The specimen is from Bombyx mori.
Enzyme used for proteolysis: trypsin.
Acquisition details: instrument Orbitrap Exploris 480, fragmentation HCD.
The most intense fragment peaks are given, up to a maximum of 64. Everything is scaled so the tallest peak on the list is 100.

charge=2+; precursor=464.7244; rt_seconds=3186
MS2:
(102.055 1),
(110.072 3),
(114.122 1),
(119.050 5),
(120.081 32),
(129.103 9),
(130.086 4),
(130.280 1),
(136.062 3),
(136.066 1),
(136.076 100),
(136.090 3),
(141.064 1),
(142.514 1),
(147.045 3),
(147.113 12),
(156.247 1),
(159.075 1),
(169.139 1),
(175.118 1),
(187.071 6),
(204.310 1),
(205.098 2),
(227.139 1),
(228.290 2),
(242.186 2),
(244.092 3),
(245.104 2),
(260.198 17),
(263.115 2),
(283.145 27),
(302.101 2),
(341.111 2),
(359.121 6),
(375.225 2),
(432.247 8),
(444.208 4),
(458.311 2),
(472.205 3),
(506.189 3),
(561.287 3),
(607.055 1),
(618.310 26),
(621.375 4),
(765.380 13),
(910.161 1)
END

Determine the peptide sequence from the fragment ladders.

The uncharged mass of the precursor at m/z 464.7244 (2+) is 927.434 Da.

With water plus a proton (19.018) as the starting point, the y ladder from the C-terminus reads:
y1 147.113: +128.095 = K
y2 260.198: +113.085 = L/I
y3 375.225: +115.027 = D
y4 432.247: +57.022 = G
y5 561.287: +129.040 = E
y6 618.310: +57.023 = G
y7 765.380: +147.070 = F
MH+ - last y ion: 163.06 = Y

Calculated mass 927.434 Da; matched peptide YFGEGDLK. The ladders do not distinguish L from I.

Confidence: 99%
Explained peaks:
* 147.113 = y1
* 260.198 = y2
* 375.225 = y3
* 432.247 = y4
* 561.287 = y5
* 618.310 = y6
* 765.380 = y7
* 129.103 = y1-H2O
* 130.086 = y1-NH3
* 242.186 = y2-H2O
* 283.145 = a2
* 159.075 = int GE-CO
* 187.071 = int GE
* 205.098 = int FG
* 244.092 = int GEG
* 302.101 = int EGD
* 359.121 = int GEGD
* 102.055 = E immonium
* 120.081 = F immonium
* 136.076 = Y immonium